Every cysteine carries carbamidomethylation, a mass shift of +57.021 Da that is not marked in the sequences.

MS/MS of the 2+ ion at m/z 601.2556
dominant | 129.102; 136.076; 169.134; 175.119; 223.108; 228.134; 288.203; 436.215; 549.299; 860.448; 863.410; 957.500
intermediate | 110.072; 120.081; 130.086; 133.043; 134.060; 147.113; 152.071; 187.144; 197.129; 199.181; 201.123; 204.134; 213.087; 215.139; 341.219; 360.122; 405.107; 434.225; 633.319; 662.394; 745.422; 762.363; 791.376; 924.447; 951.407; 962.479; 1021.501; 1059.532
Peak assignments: 129.102 [y(1)-H2O], 130.086 [y(1)-NH3], 133.043 [immonium C(cam)], 136.076 [immonium Y], 147.113 [y(1)], 204.134 [y(2)], 223.108 [a(2)], 405.107 [int CED], 434.225 [y(4)], 791.376 [y(7)], 951.407 [y(8)]
ID: SYCEDLTEGK
Match confidence: 0.99
PTMs: only the fixed ones
Molecular formula: C49H76N12O21S
Calculated monoisotopic mass: 1200.4969 Da
Precursor error: -0.2 ppm
Share of listed intensity explained: 29%
Bonds covered: 5 of 9
Precursor neutral mass: 1200.497 Da

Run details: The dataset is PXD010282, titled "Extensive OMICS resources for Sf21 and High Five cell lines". Organisms in this study: Spodoptera frugiperda and Trichoplusia ni. Proteins were subjected to digestion with trypsin. Where isotope peaks gave a fragment's charge, it was converted to its singly charged m/z.